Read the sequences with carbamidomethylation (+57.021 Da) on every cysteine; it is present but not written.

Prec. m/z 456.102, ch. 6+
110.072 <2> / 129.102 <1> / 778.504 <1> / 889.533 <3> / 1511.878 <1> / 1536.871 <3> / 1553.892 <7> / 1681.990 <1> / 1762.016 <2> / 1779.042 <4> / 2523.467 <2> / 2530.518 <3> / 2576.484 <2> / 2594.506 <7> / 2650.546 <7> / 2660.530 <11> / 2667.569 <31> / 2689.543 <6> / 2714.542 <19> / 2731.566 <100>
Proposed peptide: HAKRVTIM(+15.99)PKDIQLARRIRGERA [0.60]
Neutral mass: 2730.568 Da
What each peak is: 1553.892 y(13); 1681.990 y(14); 1779.042 y(15); 2523.467 y(21); 2594.506 y(22); 1536.871 y(13)-17; 1762.016 y(15)-17; 2530.518 y(22)-64; 2576.484 y(22)-18; 889.533 b(8)-64; 2731.566 p; 110.072 imm H

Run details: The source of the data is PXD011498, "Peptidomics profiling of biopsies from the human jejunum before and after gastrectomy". Material from Homo sapiens was analysed. The sample: material: jejunum biopsy tissue; extract: peptides, guanidine HCl homogenate, acetonitrile precipitation, HLB solid phase extraction, reduced and alkylated. The peptides were measured without protease digestion. The instrument in this experiment was Q Exactive.